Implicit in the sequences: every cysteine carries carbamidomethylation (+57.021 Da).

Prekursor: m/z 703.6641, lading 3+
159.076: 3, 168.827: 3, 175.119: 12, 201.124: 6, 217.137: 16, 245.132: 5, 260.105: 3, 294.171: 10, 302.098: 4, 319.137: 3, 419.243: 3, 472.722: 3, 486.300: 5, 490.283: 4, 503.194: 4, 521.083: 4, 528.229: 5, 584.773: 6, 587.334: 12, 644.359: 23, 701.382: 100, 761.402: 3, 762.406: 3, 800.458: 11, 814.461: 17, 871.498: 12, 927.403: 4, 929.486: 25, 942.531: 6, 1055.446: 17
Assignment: GGSYAECVENIDIGGPAMIR (0.90)
Molecular formula: C88H141N25O31S2
Calculated mass: 2107.9667 Da
Precursor error: +1.8 ppm
Share of listed intensity explained: 71%
Bond coverage: 8 of 19
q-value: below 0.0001
Observed mass: 2107.970 Da
What each peak is: {"y1": 175.119, "internal-MI-CO": 217.137, "internal-MI": 245.132, "internal-CV": 260.105, "y5++": 294.171, "y3": 419.243, "y4": 490.283, "internal-CVEN": 503.194, "y5": 587.334, "y6": 644.359, "y7": 701.382, "y8": 814.461, "y9": 929.486}

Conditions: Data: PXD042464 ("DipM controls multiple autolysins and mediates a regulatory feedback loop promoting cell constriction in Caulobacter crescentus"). Organism(s): Caulobacter vibrioides. The sample: strain: NA1000 derivative; material: cells; extract: anti-FLAG co-immunoprecipitation after formaldehyde crosslinking. Proteins were digested with trypsin. Fragment spectra were generated by HCD and measured on Q Exactive Plus.